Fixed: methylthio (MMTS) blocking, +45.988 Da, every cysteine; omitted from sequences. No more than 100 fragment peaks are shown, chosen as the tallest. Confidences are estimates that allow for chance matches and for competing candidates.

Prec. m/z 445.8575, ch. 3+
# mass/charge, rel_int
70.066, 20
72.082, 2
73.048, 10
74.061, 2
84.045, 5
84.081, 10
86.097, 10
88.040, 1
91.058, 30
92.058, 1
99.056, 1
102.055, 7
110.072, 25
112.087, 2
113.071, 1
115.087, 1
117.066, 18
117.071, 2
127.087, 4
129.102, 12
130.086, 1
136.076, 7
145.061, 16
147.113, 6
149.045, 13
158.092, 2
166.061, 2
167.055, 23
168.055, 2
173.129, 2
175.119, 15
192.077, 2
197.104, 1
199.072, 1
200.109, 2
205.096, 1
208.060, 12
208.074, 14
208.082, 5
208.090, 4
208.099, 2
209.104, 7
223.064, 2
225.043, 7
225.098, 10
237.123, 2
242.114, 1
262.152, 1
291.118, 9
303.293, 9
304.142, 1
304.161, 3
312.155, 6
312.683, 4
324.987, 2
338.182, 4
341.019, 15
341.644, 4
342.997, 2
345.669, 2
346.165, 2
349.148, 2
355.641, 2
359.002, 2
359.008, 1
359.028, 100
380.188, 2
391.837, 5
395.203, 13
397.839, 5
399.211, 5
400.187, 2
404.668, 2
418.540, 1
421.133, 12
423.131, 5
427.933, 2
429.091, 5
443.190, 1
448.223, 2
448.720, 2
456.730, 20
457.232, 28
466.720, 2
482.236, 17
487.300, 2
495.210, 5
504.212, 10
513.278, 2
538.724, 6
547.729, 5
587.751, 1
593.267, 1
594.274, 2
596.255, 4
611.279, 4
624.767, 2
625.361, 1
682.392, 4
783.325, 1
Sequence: SGPSHSGDESGYR
Certainty: very high
Could also be: nothing close
Modifications: none
Theoretical neutral mass: 1334.5487 Da
Matched intensity: 29%
Source protein: Periphilin-1 (Pphln1, Q8K2H1)
Organism: Mus musculus
Precursor neutral mass: 1334.551 Da
Annotated peaks: Imm-P 70.066; Imm-E-H2O 84.045; Imm-D 88.040; Imm-E 102.055; Imm-H 110.072; Imm-R-NH3 112.087; a2 117.066; Imm-Y 136.076; b2 145.061; y1-NH3 158.092; y1 175.119; b3 242.114; y2 338.182; y3 395.203; y11+++ 397.839; y4 482.236; y9-H2O++ 495.210; y9++ 504.212; y10-H2O++ 538.724; y10++ 547.729; y5-H2O 593.267; y11++ 596.255; y5 611.279; y12++ 624.767; y7 783.325

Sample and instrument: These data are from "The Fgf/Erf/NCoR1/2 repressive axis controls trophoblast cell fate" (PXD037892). The sample derives from Mus musculus. Recorded for this sample: strain: TSGFP trophoblast stem cell line; material: trophoblast stem cells; genotype: Tbl1x-3xFlag overexpression; treatment: PD0325901; dose: 3 µM; extract: anti-FLAG co-immunoprecipitation of nuclear extract, on-bead digest; method: Q Exactive HF. Protein cleavage by trypsin. The experiment used HCD for fragmentation.